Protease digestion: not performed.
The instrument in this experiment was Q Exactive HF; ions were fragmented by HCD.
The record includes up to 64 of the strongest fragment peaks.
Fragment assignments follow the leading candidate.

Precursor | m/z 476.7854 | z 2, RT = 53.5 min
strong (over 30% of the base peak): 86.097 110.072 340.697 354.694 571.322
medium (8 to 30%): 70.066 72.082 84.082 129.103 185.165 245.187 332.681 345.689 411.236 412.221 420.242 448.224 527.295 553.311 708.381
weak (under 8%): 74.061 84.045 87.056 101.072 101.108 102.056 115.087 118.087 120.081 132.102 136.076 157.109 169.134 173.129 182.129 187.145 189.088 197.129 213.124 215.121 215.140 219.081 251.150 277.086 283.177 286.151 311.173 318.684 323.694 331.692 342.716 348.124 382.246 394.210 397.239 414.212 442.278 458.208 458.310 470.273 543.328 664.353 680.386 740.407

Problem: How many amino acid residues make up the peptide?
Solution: A total of 8 residues.

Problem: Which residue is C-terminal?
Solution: Leucine or isoleucine, written L/I.

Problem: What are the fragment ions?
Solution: 74.06 = imm(T), 84.05 = imm(E-H2O), 86.10 = imm(L/I), 102.06 = imm(E), 110.07 = imm(H), 132.10 = y1, 187.15 = int IT-CO, 197.13 = int IT-H2O, 215.14 = int IT, 245.19 = y2, 251.15 = int HL, 286.15 = b2, 345.69 = b6-H2O(2+), 354.69 = b6(2+), 382.25 = y3, 411.24 = b7(2+), 442.28 = a4, 470.27 = b4, 543.33 = a5, 553.31 = b5-H2O, 571.32 = b5, 680.39 = a6, 708.38 = b6

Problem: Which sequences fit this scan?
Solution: REAITHLL, probability 95%

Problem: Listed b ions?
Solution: b2, b4, b5, b6 and b7.

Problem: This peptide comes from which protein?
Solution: Condensin complex subunit 1 (NCAPD2, Q15021), residues 220 to 227.

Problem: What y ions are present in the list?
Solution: y1, y2 and y3.